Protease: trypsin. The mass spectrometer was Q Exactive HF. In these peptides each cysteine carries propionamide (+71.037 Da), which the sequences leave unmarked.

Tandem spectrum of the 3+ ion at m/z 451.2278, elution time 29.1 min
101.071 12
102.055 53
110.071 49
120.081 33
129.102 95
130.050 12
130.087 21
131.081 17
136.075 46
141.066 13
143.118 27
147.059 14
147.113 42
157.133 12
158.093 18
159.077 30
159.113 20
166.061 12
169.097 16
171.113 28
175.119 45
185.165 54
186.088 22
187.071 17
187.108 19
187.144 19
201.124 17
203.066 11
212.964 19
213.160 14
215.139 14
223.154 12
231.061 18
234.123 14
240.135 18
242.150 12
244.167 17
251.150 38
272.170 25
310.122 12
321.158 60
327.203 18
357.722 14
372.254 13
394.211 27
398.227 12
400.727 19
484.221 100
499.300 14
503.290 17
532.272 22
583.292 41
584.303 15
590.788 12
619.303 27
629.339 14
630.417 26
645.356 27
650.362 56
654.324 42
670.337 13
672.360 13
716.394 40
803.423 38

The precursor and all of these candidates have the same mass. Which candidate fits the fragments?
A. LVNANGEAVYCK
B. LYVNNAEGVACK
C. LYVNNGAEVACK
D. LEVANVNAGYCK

A (LVNANGEAVYCK).

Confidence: very strong, 99%
What each peak is: immonium E = 102.06 | y1-H2O = 129.10 | y1-NH3 = 130.09 | immonium Y = 136.08 | y1 = 147.11 | a2 = 185.17 | b2 = 213.16 | y2 = 321.16 | b3 = 327.20 | y3 = 484.22 | y4 = 583.29 | y5 = 654.32